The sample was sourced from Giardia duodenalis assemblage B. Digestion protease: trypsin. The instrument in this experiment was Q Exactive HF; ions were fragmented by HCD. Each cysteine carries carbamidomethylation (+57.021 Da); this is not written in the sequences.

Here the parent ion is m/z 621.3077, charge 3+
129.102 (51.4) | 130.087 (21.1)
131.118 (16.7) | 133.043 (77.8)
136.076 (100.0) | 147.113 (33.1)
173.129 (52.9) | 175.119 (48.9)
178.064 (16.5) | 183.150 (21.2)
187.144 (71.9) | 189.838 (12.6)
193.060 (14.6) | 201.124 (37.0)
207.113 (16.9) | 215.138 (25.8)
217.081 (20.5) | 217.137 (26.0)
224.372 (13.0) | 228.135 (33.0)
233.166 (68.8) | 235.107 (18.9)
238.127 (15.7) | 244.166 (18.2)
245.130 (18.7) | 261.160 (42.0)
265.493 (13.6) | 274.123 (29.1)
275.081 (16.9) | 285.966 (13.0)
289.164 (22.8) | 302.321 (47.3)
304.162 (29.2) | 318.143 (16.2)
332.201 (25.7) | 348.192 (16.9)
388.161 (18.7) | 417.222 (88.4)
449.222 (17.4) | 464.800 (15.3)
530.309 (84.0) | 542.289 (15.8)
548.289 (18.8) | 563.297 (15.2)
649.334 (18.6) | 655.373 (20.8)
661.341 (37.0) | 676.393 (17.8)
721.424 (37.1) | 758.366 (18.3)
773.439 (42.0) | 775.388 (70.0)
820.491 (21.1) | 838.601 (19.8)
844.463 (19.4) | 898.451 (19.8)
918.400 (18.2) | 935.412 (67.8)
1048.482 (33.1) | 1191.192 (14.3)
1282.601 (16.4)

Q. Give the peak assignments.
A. y1 at 175.119 | y2 at 289.164 | y3 at 417.222 | y4 at 530.309 | y5 at 661.341 | y6 at 775.388 | y7 at 935.412 | y8 at 1048.482 | y10 at 1282.601 | b2 at 261.160 | b3 at 332.201 | y6-NH3 at 758.366 | y7-NH3 at 918.400 | b6-H2O at 649.334 | a2 at 233.166 | int(SFL) at 348.192 | imm(C(cam)) at 133.043

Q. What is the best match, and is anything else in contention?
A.
- IFAFTSFLCNMIQNR - 0.99

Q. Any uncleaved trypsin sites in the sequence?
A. It has none.